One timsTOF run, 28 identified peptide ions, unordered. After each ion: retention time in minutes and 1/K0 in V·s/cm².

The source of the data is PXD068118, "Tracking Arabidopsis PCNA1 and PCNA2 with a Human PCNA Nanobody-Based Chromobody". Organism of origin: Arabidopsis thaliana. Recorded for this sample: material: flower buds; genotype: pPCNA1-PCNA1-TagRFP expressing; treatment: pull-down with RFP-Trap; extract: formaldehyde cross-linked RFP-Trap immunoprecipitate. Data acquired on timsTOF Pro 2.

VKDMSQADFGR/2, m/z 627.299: 15.3 min, 1/K0 0.920
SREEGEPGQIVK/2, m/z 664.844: 13.4 min, 1/K0 0.923
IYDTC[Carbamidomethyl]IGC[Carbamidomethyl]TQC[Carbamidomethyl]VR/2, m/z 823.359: 25.3 min, 1/K0 1.056
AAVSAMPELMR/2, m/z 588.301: 43.7 min, 1/K0 0.881
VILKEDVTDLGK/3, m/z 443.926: 32.6 min, 1/K0 0.798
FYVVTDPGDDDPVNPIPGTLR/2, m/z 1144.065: 64.7 min, 1/K0 1.220
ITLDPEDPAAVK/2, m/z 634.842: 36.8 min, 1/K0 0.935
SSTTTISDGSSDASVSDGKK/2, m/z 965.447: 12.4 min, 1/K0 1.154
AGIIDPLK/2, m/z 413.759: 39.3 min, 1/K0 0.782
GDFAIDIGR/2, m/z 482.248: 41.9 min, 1/K0 0.822
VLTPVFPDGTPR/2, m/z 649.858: 46.9 min, 1/K0 0.929
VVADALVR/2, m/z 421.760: 24.3 min, 1/K0 0.791
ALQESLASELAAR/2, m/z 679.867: 44.2 min, 1/K0 0.988
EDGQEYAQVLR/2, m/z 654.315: 27.2 min, 1/K0 0.917
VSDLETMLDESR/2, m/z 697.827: 47.9 min, 1/K0 0.959
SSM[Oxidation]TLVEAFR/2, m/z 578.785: 38.5 min, 1/K0 0.876
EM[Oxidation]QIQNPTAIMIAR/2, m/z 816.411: 46.3 min, 1/K0 1.044
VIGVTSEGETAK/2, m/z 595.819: 16.5 min, 1/K0 0.903
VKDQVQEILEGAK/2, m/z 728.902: 36.7 min, 1/K0 1.000
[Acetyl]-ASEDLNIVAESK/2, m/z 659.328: 42.6 min, 1/K0 0.968
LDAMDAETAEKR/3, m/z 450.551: 15.2 min, 1/K0 0.784
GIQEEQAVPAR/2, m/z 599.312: 15.2 min, 1/K0 0.893
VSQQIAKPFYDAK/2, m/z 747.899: 25.2 min, 1/K0 1.086
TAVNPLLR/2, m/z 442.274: 30.5 min, 1/K0 0.802
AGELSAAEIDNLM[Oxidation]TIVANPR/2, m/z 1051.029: 65.1 min, 1/K0 1.214
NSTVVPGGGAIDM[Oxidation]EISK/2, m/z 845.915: 35.7 min, 1/K0 1.058
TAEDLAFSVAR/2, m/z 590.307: 39.3 min, 1/K0 0.886
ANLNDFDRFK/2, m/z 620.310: 31.8 min, 1/K0 0.947